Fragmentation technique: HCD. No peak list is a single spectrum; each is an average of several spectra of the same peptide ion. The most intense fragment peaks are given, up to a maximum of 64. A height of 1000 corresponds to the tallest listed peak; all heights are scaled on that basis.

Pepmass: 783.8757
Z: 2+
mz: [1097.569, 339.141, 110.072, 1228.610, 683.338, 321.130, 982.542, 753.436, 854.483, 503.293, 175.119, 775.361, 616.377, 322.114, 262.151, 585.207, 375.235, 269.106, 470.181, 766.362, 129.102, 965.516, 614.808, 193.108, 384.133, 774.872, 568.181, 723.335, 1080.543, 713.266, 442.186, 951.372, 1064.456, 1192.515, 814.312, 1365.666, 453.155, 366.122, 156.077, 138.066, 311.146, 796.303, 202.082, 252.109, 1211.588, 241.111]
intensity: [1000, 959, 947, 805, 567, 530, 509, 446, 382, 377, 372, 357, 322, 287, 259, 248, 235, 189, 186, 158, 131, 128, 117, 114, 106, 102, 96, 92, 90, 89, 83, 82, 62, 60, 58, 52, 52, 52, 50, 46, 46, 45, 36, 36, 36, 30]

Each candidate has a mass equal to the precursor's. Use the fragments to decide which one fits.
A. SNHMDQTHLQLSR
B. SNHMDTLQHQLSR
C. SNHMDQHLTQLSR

A

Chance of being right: 0.99
Ions assigned:
  110.072 H immonium
  175.119 y1+
  202.082 b2+
  241.111 HM-CO internal
  252.109 NH internal
  262.151 y2+
  269.106 HM internal
  311.146 a3+
  321.130 b3-H2O+
  322.114 b3-NH3+
  339.141 b3+
  375.235 y3+
  384.133 HMD internal
  442.186 a4+
  453.155 b4-NH3+
  470.181 b4+
  503.293 y4+
  568.181 b5-NH3+
  585.207 b5+
  614.808 y10++
  616.377 y5+
  683.338 y11++
  713.266 b6+
  753.436 y6+
  774.872 parent-H2O++
  775.361 parent-NH3++
  796.303 b7-H2O+
  814.312 b7+
  854.483 y7+
  951.372 b8+
  965.516 y8-NH3+
  982.542 y8+
  1064.456 b9+
  1080.543 y9-NH3+
  1097.569 y9+
  1192.515 b10+
  1211.588 y10-NH3+
  1228.610 y10+
  1365.666 y11+